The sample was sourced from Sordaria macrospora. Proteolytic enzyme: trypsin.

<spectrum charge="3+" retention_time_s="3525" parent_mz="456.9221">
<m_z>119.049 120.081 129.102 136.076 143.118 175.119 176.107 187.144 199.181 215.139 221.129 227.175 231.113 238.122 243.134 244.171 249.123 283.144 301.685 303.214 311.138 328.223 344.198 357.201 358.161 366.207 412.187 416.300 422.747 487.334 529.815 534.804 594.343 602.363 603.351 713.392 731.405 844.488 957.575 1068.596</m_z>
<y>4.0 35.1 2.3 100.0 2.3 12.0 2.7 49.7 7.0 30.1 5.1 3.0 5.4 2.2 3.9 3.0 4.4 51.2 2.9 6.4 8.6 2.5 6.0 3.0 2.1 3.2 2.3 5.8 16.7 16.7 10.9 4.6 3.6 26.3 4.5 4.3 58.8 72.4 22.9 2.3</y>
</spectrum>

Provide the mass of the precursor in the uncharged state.
The m/z less the proton mass (1.00728), all multiplied by 3, is 1367.744 Da.

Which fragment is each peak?
| m/z | ion |
|---|---|
| 120.081 | immonium F |
| 136.076 | immonium Y |
| 175.119 | y1 |
| 187.144 | internal TL-28 |
| 199.181 | internal LL-28 |
| 215.139 | internal TL |
| 221.129 | internal FT-28 |
| 227.175 | internal LL |
| 231.113 | internal FT-18 |
| 243.134 | internal LE |
| 244.171 | y4^2 |
| 249.123 | internal FT |
| 283.144 | a2 |
| 301.685 | y5^2 |
| 303.214 | y2 |
| 311.138 | b2 |
| 328.223 | internal TLL |
| 357.201 | y6-18^2 |
| 358.161 | internal LED |
| 366.207 | y6^2 |
| 412.187 | b3 |
| 416.300 | y3 |
| 422.747 | y7^2 |
| 487.334 | y4 |
| 529.815 | y9^2 |
| 594.343 | y10-18^2 |
| 602.363 | y5 |
| 603.351 | y10^2 |
| 713.392 | y6-18 |
| 731.405 | y6 |
| 844.488 | y7 |
| 957.575 | y8 |

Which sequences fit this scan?
YFTLLEDAIKR [high]

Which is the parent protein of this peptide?
Nucleoporin NUP188 (SMACR_02230, A0A8S8ZMT2), residues 257 to 267.

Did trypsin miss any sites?
Yes, 1: after K10.